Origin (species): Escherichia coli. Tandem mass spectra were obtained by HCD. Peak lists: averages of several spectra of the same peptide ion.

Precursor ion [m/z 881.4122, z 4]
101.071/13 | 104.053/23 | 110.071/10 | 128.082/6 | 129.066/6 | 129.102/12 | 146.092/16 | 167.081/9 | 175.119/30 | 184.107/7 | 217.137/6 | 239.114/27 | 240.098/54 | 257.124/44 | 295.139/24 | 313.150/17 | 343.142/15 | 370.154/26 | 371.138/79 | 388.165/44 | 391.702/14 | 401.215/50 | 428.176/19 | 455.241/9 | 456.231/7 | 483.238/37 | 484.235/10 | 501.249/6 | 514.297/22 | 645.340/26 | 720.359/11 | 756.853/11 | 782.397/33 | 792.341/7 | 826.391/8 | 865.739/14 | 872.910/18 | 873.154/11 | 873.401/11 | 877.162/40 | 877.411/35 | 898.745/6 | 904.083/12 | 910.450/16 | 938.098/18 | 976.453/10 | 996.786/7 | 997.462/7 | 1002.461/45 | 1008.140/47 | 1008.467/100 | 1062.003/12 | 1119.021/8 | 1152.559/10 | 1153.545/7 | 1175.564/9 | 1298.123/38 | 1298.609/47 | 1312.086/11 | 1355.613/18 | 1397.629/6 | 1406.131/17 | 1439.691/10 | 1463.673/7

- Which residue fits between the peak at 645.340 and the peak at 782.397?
  The difference is 137.057, which corresponds to histidine (H), residue mass 137.059.

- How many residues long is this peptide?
  31 residues.

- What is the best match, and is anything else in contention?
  {"QQMLPNTN(deam)GGMLNSNRNPDSSLNQQHMLPER": "probable"}

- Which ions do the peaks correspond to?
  [(101.07, "a1"), (104.05, "Imm-M"), (110.07, "Imm-H"), (175.12, "y1"), (239.11, "b2-H2O"), (240.10, "b2-NH3"), (257.12, "b2"), (295.14, "PNT-H2O internal"), (313.15, "PNT internal"), (370.15, "b3-H2O"), (371.14, "b3-NH3"), (388.17, "b3"), (391.70, "y6++"), (401.22, "y3"), (428.18, "PNTN(deam) internal"), (456.23, "MLPN internal"), (483.24, "b4-H2O"), (484.24, "b4-H2O iso1"), (501.25, "b4"), (514.30, "y4"), (645.34, "y5"), (720.36, "y12++"), (782.40, "y6"), (826.39, "y14++"), (865.74, "y23+++"), (877.16, "prec-NH3++++"), (877.41, "prec-NH3++++ iso1"), (904.08, "y24+++"), (910.45, "y7"), (976.45, "b18-NH3++"), (1008.14, "y27+++"), (1008.47, "y27+++ iso1"), (1062.00, "y18++"), (1119.02, "y19++"), (1152.56, "y9"), (1153.55, "y9 iso1"), (1175.56, "y20++"), (1298.12, "y23++"), (1298.61, "y23++ iso1"), (1355.61, "y24++"), (1397.63, "y25-NH3++"), (1406.13, "y25++"), (1439.69, "y12")]

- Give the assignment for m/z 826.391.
  Peak m/z 826.391 -> y14++: the last 14 residues (PDSSLNQQHMLPER), charge 2+.

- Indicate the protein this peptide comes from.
  Uncharacterized protein YhhA (yhhA, P0ADX7), residues 93 to 123.

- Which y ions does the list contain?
  y1, y3, y4, y5, y6, y7, y9, y12, y14, y18, y19, y20, y23, y24, y25 and y27.